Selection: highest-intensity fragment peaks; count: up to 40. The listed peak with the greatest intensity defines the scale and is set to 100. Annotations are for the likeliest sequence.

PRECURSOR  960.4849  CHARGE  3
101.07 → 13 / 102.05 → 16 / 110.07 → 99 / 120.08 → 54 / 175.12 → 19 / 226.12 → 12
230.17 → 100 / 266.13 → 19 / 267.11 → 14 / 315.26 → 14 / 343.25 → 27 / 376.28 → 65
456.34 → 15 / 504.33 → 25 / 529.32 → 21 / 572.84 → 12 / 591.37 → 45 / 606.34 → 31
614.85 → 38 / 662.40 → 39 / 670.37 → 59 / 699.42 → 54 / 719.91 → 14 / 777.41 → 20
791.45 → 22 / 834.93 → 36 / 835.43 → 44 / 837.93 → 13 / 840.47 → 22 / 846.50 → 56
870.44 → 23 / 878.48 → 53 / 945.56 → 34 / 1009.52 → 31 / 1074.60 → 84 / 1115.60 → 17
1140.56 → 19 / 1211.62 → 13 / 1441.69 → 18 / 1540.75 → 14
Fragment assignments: imm. Q at 101.07; imm. E at 102.05; imm. H at 110.07; imm. F at 120.08; whole tag at 230.17; int. HQ at 266.13; int. EH at 267.11; a1 at 315.26; b1 at 343.25; y1 at 376.28; b2 at 456.34; y2 at 504.33; y3 at 591.37; b8 2+ at 606.34; y4 at 662.40; b9 2+ at 670.37; b4 at 699.42; b11 2+ at 777.41; y5 at 791.45; b12 2+ at 834.93; b12 2+ iso1 at 835.43; b5 at 846.50; b13 2+ at 870.44; y6 at 878.48; b6 at 945.56; y7 at 1009.52; b7 at 1074.60; y8 at 1140.56
Peptide: (+229.16)-ILQDFVEHQVDDAMMSEASQK(+229.16) (99%)
Modifications: a TMT 6/10/11-plex tag on the N-terminus and a TMT 6/10/11-plex tag on K21
Calculated mass: 2878.4247 Da
Precursor error: +2.8 ppm
From protein: Asparagine synthetase [glutamine-hydrolyzing] (Asns, P49088)
Protein positions: 484-504
Species: Rattus norvegicus
Precursor neutral mass: 2878.433 Da
Stretches of unproven order: Q3-D4, V10-D11

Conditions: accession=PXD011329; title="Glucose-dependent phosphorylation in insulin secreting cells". Biological source: Rattus norvegicus. Experimental condition: strain: INS-1E; material: cell lysate; medium: Krebs-Ringer bicarbonate HEPES buffer; extract: TiO2 phosphopeptide-enriched; multiplexed conditions: high glucose 16.7 mM and low glucose 2.5 mM at 5, 30 and 60 min. Protease for the digest: trypsin. Acquisition was done on LTQ Orbitrap Elite.